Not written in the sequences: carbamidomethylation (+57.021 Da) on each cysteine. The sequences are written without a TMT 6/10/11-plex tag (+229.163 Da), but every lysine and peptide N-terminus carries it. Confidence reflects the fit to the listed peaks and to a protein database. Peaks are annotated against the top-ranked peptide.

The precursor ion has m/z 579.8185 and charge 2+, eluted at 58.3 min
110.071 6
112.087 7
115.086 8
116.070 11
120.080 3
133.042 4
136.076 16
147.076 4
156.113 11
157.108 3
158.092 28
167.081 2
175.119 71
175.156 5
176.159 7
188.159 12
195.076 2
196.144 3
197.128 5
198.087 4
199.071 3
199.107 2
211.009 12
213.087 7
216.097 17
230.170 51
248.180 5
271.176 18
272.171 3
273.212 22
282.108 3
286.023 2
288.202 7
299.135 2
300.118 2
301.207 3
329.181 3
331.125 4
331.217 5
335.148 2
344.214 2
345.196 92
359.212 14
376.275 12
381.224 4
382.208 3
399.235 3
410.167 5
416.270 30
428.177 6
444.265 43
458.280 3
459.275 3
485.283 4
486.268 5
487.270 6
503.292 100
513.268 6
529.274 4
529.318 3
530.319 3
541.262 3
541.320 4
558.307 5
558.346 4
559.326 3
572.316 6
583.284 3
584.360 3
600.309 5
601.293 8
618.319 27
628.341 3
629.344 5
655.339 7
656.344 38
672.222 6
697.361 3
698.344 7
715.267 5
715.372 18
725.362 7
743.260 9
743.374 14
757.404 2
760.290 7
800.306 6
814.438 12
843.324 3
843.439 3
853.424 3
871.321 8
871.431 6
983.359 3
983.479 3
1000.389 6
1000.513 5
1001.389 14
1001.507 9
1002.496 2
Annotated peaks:
175.119,y1
288.202,y2
503.292,y4
618.319,y5
715.372,y6
814.438,y7
345.196,b1
444.265,b2
541.320,b3
656.344,b4
743.374,b5
871.431,b6
157.108,y1-18
158.092,y1-17
271.176,y2-17
399.235,y3-17
485.283,y4-18
486.268,y4-17
600.309,y5-18
601.293,y5-17
697.361,y6-18
698.344,y6-17
725.362,b5-18
853.424,b6-18
843.439,a6
197.128,int. VP
198.087,int. SQ-18
213.087,int. PN[Deamidated]
216.097,int. SQ
282.108,int. PN[Deamidated]S-18
300.118,int. PN[Deamidated]S
329.181,int. SQL
331.125,int. N[Deamidated]SQ
428.177,int. PN[Deamidated]SQ
541.262,int. PN[Deamidated]SQL
112.087,R-17 immonium
230.170,tag ion
Matches:
1) DVPN[Deamidated]SQLR (very high)
Formula: C46[13C]4H84N13[15N]O17
Calculated mass: 1157.6243 Da
Mass error: -1.6 ppm
Matched intensity: 63%
Backbone bonds with an ion: 7 of 7
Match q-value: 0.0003
Organism: Homo sapiens

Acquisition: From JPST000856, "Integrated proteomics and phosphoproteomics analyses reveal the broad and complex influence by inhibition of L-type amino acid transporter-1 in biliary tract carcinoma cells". The sample under study is from Homo sapiens. Experimental condition: strain: KKU-213; material: biliary tract cancer cells; extract: whole proteome. Protein cleavage by trypsin. Which instrument? Q Exactive.